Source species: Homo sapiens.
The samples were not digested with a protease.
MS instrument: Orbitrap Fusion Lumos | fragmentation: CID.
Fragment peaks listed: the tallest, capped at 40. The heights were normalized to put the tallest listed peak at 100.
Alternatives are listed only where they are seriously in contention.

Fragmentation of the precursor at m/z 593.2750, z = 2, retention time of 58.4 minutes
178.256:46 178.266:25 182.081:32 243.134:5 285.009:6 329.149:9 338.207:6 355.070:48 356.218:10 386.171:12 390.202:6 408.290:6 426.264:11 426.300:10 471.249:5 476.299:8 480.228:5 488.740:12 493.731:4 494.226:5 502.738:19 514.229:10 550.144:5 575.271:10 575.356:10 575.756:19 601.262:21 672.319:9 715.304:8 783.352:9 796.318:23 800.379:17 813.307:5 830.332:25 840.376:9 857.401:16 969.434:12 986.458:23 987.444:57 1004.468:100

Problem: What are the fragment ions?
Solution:
b9+ 1004.47
b9-NH3+ 987.44
y1+ 182.08
y7+ 830.33
b9-H2O+ 986.46
y5+ 601.26
b7+ 800.38
b8+ 857.40
y3+ 386.17
b3+ 356.22
y4+ 514.23
b8-NH3+ 840.38
b7-NH3+ 783.35
y2+ 329.15
b6+ 672.32
y6+ 715.30
b3-H2O+ 338.21
b2+ 243.13
b4+ 471.25
y7-NH3+ 813.31

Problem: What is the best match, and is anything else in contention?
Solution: EIIDNSQGFY 0.99

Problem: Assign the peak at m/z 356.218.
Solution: m/z 356.218 is due to b3+, that is, the first 3 residues (EII), charge 1+.

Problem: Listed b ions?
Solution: b2, b3, b4, b6, b7, b8 and b9.

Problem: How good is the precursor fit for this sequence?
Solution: Error in ppm: +0.4 (calculated m/z 593.2748).